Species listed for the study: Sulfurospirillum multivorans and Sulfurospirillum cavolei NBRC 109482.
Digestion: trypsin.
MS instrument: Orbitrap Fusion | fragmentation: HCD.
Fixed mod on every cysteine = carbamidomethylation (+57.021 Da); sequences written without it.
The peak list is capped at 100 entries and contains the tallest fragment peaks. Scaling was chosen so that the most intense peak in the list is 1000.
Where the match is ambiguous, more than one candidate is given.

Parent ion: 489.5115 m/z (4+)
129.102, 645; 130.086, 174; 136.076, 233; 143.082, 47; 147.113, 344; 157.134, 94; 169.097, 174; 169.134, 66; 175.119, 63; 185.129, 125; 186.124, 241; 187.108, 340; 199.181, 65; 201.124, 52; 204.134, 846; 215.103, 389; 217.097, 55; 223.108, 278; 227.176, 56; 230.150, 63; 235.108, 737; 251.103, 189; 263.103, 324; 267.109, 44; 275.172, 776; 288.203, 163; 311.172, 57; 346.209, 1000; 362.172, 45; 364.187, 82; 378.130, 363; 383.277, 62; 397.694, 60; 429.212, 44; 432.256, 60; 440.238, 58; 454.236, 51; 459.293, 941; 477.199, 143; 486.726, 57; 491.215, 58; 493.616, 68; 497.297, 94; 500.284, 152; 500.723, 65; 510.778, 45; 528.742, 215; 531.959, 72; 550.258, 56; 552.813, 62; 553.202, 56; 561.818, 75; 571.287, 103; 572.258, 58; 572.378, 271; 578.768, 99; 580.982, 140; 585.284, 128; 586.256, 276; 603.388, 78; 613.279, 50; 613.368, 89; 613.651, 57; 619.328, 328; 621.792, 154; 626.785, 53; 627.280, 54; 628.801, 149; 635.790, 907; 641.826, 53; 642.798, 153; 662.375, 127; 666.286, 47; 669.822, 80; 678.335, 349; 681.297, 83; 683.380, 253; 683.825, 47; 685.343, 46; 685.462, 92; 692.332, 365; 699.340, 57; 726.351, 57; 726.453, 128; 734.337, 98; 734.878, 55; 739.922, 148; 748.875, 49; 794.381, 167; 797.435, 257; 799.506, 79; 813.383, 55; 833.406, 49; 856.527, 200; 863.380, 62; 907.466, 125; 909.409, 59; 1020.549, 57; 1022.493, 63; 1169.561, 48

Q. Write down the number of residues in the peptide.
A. A total of 18 residues.

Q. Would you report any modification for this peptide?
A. Modifications to report: none.

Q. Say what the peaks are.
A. y1 +K 147.11 | y2 +G 204.13 | y3 +A 275.17 | y4 +A 346.21 | y5 +L 459.29 | y5 2+ 230.15 | y6 +L 572.38 | y7 +L 685.46 | y8 +N 799.51 | y9 +G 856.53 | y10 2+ +H 497.30 | y11 2+ +E 561.82 | y12 2+ +D 619.33 | y13 2+ +K 683.38 | y14 2+ +L 739.92 | y14 3+ 493.62 | y15 2+ +D 797.44 | y15 3+ 531.96 | y16 3+ +F 580.98 | b2 +VD 215.10 | b3 +F 362.17 | b4 +D 477.20 | b7 +LKD 833.41 | b9 2+ +EH 550.26 | b10 2+ +G 578.77 | b11 2+ +N 635.79 | b12 2+ +L 692.33 | b13 2+ +L 748.88 | y1-H2O 129.10 | y1-NH3 130.09 | y2-H2O 186.12 | y11-H2O 2+ 552.81 | b11-H2O 2+ 626.79 | b11-NH3 2+ 627.28 | b12-NH3 2+ 683.83 | a2 187.11 | int. AA 143.08 | int. LA-CO 157.13 | int. LA 185.13 | int. LL-CO 199.18 | int. LL 227.18 | int. DF-CO 235.11 | int. DF 263.10 | int. EH 267.11 | int. DFD 378.13 | int. DFDL 491.22

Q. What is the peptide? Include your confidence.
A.
1. VDFDLKDEHGNLLLAAGK (confidence 99%)

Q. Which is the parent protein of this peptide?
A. DNA-directed RNA polymerase subunit beta (rpoB, A0AA86AJL6, Sulfurospirillum multivorans), residues 253 to 270.

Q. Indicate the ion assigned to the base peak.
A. m/z 346.209: y4, the last 4 residues (AAGK), charge 1+.